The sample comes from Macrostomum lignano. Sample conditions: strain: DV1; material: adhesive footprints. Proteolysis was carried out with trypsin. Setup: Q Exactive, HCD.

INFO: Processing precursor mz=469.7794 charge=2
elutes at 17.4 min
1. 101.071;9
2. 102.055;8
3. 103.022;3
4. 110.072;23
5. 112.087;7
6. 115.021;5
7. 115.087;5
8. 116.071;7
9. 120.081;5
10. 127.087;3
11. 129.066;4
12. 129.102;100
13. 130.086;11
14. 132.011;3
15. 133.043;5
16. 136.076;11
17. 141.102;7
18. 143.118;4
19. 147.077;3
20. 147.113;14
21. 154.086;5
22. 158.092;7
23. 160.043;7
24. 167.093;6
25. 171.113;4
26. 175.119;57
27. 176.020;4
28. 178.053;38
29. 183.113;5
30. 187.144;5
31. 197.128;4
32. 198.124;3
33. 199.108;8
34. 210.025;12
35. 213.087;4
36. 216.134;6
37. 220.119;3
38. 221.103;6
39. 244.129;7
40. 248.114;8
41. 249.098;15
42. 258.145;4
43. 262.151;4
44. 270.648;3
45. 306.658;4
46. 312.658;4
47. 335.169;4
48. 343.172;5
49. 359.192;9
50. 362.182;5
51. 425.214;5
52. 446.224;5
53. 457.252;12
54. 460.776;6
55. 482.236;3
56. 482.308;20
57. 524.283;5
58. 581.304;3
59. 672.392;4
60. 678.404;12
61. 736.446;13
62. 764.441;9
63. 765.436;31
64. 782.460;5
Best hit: (+57.02)-VSGRPPIR (prob. 0.80)
Peaks accounted for:
175.119: y1
482.308: y4
782.460: y7
244.129: b2
457.252: b4
764.441: b7
158.092: y1-NH3
678.404: y6-NH3
765.436: y7-NH3
129.102: a1
216.134: a2
736.446: a7
460.776: parent-H2O^2
112.087: Imm-R-NH3